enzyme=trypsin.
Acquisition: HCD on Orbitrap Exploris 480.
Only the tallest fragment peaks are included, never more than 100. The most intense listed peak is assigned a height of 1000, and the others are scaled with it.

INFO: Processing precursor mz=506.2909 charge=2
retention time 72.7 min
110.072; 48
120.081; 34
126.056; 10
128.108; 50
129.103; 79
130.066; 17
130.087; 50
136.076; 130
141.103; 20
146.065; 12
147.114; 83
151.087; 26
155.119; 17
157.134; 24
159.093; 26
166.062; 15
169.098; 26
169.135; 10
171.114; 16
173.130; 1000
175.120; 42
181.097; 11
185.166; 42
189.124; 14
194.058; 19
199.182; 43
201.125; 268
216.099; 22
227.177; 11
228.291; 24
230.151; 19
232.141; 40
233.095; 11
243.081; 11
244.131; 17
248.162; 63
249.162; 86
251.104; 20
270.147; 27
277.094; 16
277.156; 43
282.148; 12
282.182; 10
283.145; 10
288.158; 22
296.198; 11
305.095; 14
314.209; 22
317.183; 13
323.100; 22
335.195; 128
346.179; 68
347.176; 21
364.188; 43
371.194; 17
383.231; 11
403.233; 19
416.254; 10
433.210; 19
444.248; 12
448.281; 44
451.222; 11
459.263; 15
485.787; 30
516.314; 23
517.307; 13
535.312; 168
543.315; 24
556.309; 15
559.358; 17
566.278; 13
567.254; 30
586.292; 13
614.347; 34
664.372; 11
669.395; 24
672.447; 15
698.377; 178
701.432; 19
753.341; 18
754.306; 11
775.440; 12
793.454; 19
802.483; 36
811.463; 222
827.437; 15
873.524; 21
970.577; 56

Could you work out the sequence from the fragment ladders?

The precursor ion at m/z 506.2909 carries charge 2+, so its neutral mass is 1010.567 Da.

y ions, from the C-terminus, starting at water plus a proton (19.018):
y1 147.114: +128.096 = K
y2 248.162: +101.048 = T
y3 335.195: +87.033 = S
y4 448.281: +113.086 = L/I
y5 535.312: +87.031 = S
y6 698.377: +163.065 = Y
y7 811.463: +113.086 = L/I
The gap from the last y ion to the whole peptide (MH+) is 200.11, which corresponds to a gap, perhaps L/I + S, or T + V

From the N-terminus, the b series, with one proton (1.007) as its origin:
b2 201.125: +200.118 = a gap, perhaps L/I + S, or T + V
b3 314.209: +113.084 = L/I

So far the sequence reads [200.118]LYSLSTK, with masses in place of the unread parts. Read L as L or I.

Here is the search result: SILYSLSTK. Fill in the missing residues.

200.118: SI, 200.116 by calculation
Total: 1010.565 Da calculated, 1010.567 Da from the precursor.

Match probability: 99%
Fragment matches: y1-H2O = 129.103 | y1-NH3 = 130.087 | Imm-Y = 136.076 | y1 = 147.114 | a2 = 173.130 | internal-IL-CO = 199.182 | b2 = 201.125 | internal-IL = 227.177 | y2-H2O = 230.151 | internal-YS-H2O = 233.095 | y2 = 248.162 | internal-LY-CO = 249.162 | internal-YS = 251.104 | internal-SLS-H2O = 270.147 | internal-LY = 277.156 | internal-SLS = 288.158 | b3-H2O = 296.198 | b3 = 314.209 | y3-H2O = 317.183 | y3 = 335.195 | internal-LYS-H2O = 346.179 | internal-LYS = 364.188 | y4 = 448.281 | internal-YSLS = 451.222 | b4-H2O = 459.263 | y5-H2O = 517.307 | y5 = 535.312 | y6 = 698.377 | y7-H2O = 793.454 | y7 = 811.463